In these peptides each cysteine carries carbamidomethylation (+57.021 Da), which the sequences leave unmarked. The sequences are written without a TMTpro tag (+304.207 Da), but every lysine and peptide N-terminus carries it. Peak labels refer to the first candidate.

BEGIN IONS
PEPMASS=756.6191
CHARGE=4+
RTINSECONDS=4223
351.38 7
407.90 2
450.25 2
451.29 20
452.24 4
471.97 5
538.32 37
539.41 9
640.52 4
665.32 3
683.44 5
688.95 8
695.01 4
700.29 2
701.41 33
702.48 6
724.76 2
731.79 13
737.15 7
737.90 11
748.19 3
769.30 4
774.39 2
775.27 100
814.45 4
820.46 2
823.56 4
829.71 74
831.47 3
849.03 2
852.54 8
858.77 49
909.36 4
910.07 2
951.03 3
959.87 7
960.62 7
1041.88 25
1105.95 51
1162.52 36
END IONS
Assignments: 351.38: y3^2 | 451.29: y1 | 452.24: y1 13C | 471.97: y5^2 | 538.32: y2 | 539.41: y2 13C | 683.44: y3-H2O | 701.41: y3 | 702.48: y3 13C | 814.45: y4 | 852.54: b12^2 | 909.36: b13^2 | 951.03: b14-H2O^2 | 959.87: b14^2 | 1041.88: b15^2 | 1105.95: b16^2 | 1162.52: b17^2
Candidate sequences:
- EQEMGDDLDQHTNTYQIYSK 90%
PTMs: only the fixed ones
Bonds covered: 8 of 19
Protein: Glycine N-acyltransferase-like protein (Gm4952, Q5FW57)
Taxon: Mus musculus
Precursor neutral mass: 3022.447 Da
Order not shown by the fragments: E1-T12

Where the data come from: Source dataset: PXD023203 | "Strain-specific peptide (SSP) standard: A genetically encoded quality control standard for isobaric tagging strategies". The sample under study is from Mus musculus. Conditions of this sample: material: liver; mixed channels: liver from 8 mouse strains (129S1/SvImJ, A/J, C57BL/6J, CAST/EiJ, NOD/ShiLtJ, NZO/HlLtJ, PWK/PhJ, WSB/EiJ). The proteins underwent trypsin digestion. Instrument: Orbitrap Eclipse; fragmentation: CID. The fragment scans are low resolution (about ±0.5 m/z).